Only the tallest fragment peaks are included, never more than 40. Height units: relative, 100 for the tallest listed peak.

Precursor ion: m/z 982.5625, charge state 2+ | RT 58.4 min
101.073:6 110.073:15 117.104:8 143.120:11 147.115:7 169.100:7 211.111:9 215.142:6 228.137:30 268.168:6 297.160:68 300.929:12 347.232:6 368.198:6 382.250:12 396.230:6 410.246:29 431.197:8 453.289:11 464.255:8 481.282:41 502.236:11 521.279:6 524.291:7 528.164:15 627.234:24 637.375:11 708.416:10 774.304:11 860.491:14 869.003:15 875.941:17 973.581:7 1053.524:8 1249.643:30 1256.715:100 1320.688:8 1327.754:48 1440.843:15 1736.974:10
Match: VQPAQIAPWLNTNLATVK (0.99)
Mods: none
Calculated monoisotopic mass: 1963.0891 Da
Precursor error: +10.9 ppm
Bond coverage: 9 of 17
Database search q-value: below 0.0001
Precursor neutral mass: 1963.110 Da
Order not shown by the fragments: V1-Q2, P3-A4, P8-W9, N11-A15, T16-V17
Annotation: imm. Q 101.073, y(1) 147.115, internal PA 169.100, b(2)-NH3 211.111, b(2) 228.137, internal QPA 297.160, y(3) 347.232, b(4) 396.230, internal PAQI 410.246, internal PAQIA 481.282, b(5) 524.291, b(6) 637.375, b(7) 708.416, y(8) 860.491, y(16)++ 869.003, y(9) 973.581, y(11) 1256.715, y(12) 1327.754, y(13) 1440.843, y(16) 1736.974

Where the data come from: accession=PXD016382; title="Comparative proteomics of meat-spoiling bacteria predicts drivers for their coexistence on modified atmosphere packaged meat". Sample details: material: bacterial cells; medium: meat simulation medium; time: exponential growth phase. enzyme=trypsin. Instrument used: Q Exactive HF-X. Fragmentation used: HCD.